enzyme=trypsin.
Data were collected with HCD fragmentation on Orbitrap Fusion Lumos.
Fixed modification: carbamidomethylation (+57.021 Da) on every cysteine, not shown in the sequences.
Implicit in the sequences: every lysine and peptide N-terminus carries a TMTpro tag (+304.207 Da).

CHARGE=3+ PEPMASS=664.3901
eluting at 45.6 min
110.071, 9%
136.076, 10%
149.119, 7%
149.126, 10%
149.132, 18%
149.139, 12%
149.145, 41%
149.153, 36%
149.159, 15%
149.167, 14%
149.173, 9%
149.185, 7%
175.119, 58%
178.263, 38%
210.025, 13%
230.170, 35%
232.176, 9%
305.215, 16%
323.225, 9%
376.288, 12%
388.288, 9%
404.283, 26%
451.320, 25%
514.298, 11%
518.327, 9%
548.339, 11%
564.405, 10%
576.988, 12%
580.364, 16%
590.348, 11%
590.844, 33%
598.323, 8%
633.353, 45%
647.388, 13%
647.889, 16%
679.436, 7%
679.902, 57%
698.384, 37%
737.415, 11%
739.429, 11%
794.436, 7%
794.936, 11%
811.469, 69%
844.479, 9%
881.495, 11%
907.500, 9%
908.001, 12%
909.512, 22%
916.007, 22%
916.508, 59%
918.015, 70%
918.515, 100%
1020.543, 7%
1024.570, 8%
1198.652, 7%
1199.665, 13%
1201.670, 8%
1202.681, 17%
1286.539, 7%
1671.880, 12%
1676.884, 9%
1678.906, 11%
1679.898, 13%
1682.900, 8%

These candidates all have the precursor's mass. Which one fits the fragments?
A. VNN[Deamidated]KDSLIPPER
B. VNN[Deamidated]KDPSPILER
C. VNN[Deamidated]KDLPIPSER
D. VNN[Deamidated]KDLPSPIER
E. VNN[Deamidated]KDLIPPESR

VNN[Deamidated]KDLPSPIER, option D. Matches (b and y ions) = 9 for A, 9 for B, 11 for C, 13 for D and 11 for E.

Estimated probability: 0.90
Ions assigned:
175.119 → y1+
305.215 → tag ion
376.288 → a1+
404.283 → b1+
514.298 → y4+
518.327 → b2+
590.844 → b5++
633.353 → b3+
647.388 → b6++
647.889 → b6++ iso1
679.902 → y9++
698.384 → y6+
737.415 → y10++
739.429 → b8++
794.436 → y11++
794.936 → y11++ iso1
811.469 → y7+